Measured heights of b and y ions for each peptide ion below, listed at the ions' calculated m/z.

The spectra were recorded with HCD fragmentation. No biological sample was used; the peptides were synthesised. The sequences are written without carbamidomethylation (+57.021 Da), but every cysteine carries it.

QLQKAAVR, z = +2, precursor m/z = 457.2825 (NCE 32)
BEGIN PEAKS
| 175.119 | 999 | y1
| 416.262 | 999 | y4
| 569.341 | 666 | b5
| 739.446 | 666 | b7
END PEAKS

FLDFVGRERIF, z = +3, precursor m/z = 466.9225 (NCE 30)
BEGIN PEAKS
| 166.086 | 30 | y1
| 261.160 | 40 | b2
| 376.187 | 20 | b3
| 389.222 | 20 | y6++
| 438.756 | 50 | y7++
| 512.290 | 290 | y8++
| 569.804 | 999 | y9++
| 626.346 | 490 | y10++
END PEAKS

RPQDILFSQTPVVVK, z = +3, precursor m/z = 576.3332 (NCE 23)
BEGIN PEAKS
| 147.113 | 97 | y1
| 246.181 | 83 | y2
| 271.189 | 28 | y5++
| 305.669 | 28 | b5++
| 345.250 | 28 | y3
| 362.211 | 194 | b6++
| 385.742 | 28 | y7++
| 429.258 | 42 | y8++
| 435.745 | 222 | b7++
| 479.261 | 180 | b8++
| 497.247 | 83 | b4
| 502.792 | 111 | y9++
| 541.371 | 375 | y5
| 543.291 | 83 | b9++
| 593.814 | 194 | b10++
| 610.331 | 472 | b5
| 642.419 | 402 | y6
| 723.415 | 999 | b6
| 741.409 | 83 | b13++
| 770.477 | 222 | y7
| 857.509 | 375 | y8
| 870.483 | 333 | b7
| 957.515 | 97 | b8
| 1004.578 | 208 | y9
| 1085.574 | 42 | b9
END PEAKS

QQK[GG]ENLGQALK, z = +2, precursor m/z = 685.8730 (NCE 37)
BEGIN PEAKS
| 147.113 | 999 | y1
| 257.124 | 470 | b2
| 260.197 | 749 | y2
| 331.234 | 509 | y3
| 459.293 | 140 | y4
| 499.262 | 170 | b3
| 516.314 | 979 | y5
| 629.398 | 360 | y6
| 743.441 | 679 | y7
| 855.432 | 160 | b6
| 872.484 | 669 | y8
| 1114.621 | 190 | y9
END PEAKS

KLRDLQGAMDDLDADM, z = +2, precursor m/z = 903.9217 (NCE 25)
BEGIN PEAKS
| 150.058 | 30 | y1
| 265.085 | 80 | y2
| 336.122 | 30 | y3
| 398.287 | 20 | b3
| 451.149 | 30 | y4
| 513.314 | 70 | b4
| 564.233 | 50 | y5
| 564.795 | 50 | b10++
| 622.309 | 220 | b11++
| 626.398 | 50 | b5
| 678.851 | 150 | b12++
| 736.364 | 719 | b13++
| 754.457 | 130 | b6
| 771.883 | 390 | b14++
| 811.478 | 30 | b7
| 829.396 | 999 | b15++
| 882.516 | 90 | b8
| 925.328 | 30 | y8
| 1013.556 | 80 | b9
| 1053.386 | 30 | y10
| 1128.583 | 110 | b10
| 1243.610 | 70 | b11
| 1356.694 | 30 | b12
END PEAKS

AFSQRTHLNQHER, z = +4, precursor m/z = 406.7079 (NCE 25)
BEGIN PEAKS
| 175.119 | 20 | y1
| 219.113 | 40 | b2
| 304.162 | 20 | y2
| 342.165 | 10 | y5++
| 398.707 | 40 | y6++
| 440.229 | 40 | y10+++
| 441.220 | 30 | y3
| 467.236 | 10 | y7++
| 469.240 | 999 | y11+++
| 518.262 | 370 | y12+++
| 569.279 | 20 | y4
| 683.322 | 50 | y5
| 703.356 | 10 | y11++
END PEAKS